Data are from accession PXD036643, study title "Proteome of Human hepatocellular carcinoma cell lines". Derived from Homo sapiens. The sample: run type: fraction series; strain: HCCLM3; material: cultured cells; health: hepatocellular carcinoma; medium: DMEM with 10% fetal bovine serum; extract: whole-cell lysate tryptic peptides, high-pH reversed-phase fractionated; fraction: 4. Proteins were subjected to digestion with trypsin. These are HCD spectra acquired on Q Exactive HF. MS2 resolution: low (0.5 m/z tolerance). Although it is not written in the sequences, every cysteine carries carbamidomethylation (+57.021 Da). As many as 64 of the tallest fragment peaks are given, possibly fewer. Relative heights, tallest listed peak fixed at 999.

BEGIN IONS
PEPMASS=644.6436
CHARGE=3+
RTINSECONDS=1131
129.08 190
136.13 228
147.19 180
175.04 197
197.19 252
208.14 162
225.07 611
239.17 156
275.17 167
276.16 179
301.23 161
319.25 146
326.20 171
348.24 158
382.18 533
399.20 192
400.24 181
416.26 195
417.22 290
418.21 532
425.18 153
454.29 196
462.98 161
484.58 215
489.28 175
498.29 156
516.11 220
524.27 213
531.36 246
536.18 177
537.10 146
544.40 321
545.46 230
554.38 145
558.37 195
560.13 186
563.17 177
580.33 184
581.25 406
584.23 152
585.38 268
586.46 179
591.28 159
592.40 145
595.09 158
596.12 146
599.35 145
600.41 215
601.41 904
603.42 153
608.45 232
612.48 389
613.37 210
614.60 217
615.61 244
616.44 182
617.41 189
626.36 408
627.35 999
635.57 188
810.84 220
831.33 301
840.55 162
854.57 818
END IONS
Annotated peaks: {"y1 +K": 147.19, "y4 +GGS": 348.24, "y6 +ST": 536.18, "y9 +PPT": 831.33, "y9 2+": 416.26, "y16 2+": 810.84, "y17 2+ +S": 854.57, "b2 +SH": 225.07, "b4 +SS": 399.20, "y1-H2O": 129.08}
Proposed peptide: SHSSSNRPFTPPTSTGGSK
Assignment confidence: 99%
Elemental formula: C80H126N26O30
Calculated mass: 1930.9133 Da
Error: -2.2 ppm
Intensity explained: 19%
Bonds covered: 7 of 18
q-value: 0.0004
From protein: Mediator of RNA polymerase II transcription subunit 1 (MED1, Q15648)
Taxon: Homo sapiens
Peptide ends: one end was not made by the enzyme